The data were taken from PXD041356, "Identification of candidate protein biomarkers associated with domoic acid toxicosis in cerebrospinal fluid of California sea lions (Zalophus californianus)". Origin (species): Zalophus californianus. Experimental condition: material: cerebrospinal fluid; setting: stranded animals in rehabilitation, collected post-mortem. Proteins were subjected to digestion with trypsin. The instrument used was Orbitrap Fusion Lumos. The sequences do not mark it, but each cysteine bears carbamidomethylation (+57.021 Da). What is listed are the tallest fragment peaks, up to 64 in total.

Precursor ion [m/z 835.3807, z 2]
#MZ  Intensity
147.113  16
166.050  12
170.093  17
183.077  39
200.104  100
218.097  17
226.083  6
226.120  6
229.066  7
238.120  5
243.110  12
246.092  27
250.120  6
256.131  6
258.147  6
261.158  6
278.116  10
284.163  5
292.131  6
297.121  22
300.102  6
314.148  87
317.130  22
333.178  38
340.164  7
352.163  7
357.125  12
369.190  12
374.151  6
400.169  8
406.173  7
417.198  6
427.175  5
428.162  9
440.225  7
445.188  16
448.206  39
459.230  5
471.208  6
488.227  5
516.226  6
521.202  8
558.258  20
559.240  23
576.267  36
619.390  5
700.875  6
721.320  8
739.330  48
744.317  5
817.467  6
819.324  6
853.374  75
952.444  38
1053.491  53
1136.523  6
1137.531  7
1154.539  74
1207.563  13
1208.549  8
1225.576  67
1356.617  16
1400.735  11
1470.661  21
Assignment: AQNMATTVNYQDGEK - confident
Modifications: none
Elemental formula: C68H108N20O27S
Calculated mass: 1668.7413 Da
Matched intensity: 84%
Cleavages seen: 12 of 14
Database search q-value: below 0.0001
Source protein: Complement factor H isoform X1 (CFH, A0A6P9ETT6)
Organism: Zalophus californianus
Stretches of unproven order: A1-Q2, G13-E14
Matched peaks: 147.11 (y1), 183.08 (b2-NH3), 200.10 (b2), 218.10 (int NM-CO), 243.11 (int QN), 246.09 (int NM), 250.12 (int NY-CO), 258.15 (y2-H2O), 278.12 (int NY), 292.13 (int YQ), 297.12 (b3-NH3), 314.15 (b3), 317.13 (int NMA), 333.18 (y3), 374.15 (int QNM), 406.17 (int NYQ), 427.18 (b4-H2O), 428.16 (b4-NH3), 445.19 (b4), 448.21 (y4), 516.23 (b5), 521.20 (int NYQD), 558.26 (y5-H2O), 559.24 (y5-NH3), 576.27 (y5), 721.32 (y6-H2O), 739.33 (y6), 853.37 (y7), 952.44 (y8), 1053.49 (y9), 1136.52 (y10-H2O), 1137.53 (y10-H2O isotope), 1154.54 (y10), 1207.56 (y11-H2O), 1208.55 (y11-NH3), 1225.58 (y11), 1356.62 (y12), 1470.66 (y13)